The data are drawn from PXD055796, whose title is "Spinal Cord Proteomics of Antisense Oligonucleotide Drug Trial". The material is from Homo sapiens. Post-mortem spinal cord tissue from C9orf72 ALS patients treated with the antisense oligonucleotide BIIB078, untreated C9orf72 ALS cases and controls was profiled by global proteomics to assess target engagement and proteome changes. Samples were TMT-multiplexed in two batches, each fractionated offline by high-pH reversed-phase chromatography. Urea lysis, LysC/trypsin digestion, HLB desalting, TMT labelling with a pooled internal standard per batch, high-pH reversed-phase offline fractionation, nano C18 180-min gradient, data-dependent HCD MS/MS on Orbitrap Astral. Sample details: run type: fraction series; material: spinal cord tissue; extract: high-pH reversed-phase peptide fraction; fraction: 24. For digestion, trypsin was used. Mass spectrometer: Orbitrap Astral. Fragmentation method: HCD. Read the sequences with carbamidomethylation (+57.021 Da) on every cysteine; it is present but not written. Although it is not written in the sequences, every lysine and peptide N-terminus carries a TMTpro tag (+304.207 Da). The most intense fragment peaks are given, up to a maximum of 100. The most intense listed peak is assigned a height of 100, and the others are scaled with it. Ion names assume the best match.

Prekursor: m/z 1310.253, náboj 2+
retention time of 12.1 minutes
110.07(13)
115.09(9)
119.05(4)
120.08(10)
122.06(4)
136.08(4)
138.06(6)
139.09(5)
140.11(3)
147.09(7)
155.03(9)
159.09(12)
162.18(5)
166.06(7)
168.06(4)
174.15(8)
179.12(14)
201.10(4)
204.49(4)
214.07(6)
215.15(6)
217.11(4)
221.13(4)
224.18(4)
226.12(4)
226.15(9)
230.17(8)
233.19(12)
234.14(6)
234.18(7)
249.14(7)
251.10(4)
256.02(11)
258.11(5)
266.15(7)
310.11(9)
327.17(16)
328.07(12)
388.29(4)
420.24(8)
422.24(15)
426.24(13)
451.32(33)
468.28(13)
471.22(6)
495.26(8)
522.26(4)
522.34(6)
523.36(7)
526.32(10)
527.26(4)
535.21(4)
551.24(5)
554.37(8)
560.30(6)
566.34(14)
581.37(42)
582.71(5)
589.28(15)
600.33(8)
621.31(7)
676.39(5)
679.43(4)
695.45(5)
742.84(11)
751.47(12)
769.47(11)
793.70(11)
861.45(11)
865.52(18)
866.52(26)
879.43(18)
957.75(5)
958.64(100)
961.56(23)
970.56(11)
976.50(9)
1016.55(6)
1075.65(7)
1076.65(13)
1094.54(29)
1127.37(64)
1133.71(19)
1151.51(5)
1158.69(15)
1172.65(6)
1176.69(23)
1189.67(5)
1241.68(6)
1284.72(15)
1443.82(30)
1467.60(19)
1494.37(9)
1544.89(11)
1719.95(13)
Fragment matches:
451.32 y1
566.34 y2
679.43 y3
961.56 y6
1443.82 y11
1544.89 y12
468.28 b1
581.37 b2
751.47 b4
865.52 b5
1075.65 b7
1176.69 b8
1172.65 y8-18
1158.69 b8-18
136.08 Y immonium
Best candidate: YILGNPLTPGVTQGPQIDK (prob. 0.99)
Calculated mass: 2618.4929 Da | Bond coverage: 10 of 18 | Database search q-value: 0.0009 | Protein's organism: Homo sapiens